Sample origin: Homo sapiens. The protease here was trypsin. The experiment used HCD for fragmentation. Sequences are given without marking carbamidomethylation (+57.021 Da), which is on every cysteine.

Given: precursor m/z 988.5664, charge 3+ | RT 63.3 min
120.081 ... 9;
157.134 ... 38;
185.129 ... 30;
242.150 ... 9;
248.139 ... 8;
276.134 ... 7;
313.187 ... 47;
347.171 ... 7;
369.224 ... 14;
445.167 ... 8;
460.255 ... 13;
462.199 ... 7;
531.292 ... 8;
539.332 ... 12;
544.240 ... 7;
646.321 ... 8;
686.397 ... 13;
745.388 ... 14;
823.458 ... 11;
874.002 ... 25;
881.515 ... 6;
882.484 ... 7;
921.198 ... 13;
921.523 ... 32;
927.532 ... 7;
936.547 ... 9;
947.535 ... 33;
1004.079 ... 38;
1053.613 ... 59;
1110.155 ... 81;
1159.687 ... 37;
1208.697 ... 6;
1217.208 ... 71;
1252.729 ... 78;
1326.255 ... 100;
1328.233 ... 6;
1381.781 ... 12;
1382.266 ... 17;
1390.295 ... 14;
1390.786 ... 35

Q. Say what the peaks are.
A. y3 +PPR at 369.224, y5 +GL at 539.332, y6 +F at 686.397, y7 +H at 823.458, y8 +L at 936.547, y15²⁺ at 874.002, y16²⁺ +F at 947.535, y17²⁺ +L at 1004.079, y18²⁺ +V at 1053.613, y19²⁺ +I at 1110.155, y20²⁺ +V at 1159.687, y21²⁺ +D at 1217.208, y22²⁺ +A at 1252.729, y23²⁺ +F at 1326.255, y24²⁺ +Q at 1390.295, b2 +AL at 185.129, b3 +Q at 313.187, b4 +F at 460.255, b5 +A at 531.292, b6 +D at 646.321, b7 +V at 745.388, y21-NH3²⁺ at 1208.697, y24-NH3²⁺ at 1381.781, a2 at 157.134, int LQ at 242.150, int QF-CO at 248.139, int QF at 276.134, int QFA at 347.171, int QFAD at 462.199, F immonium at 120.081, y24²⁺+i at 1390.786

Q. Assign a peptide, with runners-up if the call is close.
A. ALQFADVIVLFGARLNWILHFGLPPR
Estimated confidence: secure, 99%

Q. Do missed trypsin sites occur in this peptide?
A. The sequence shows 1: after R14.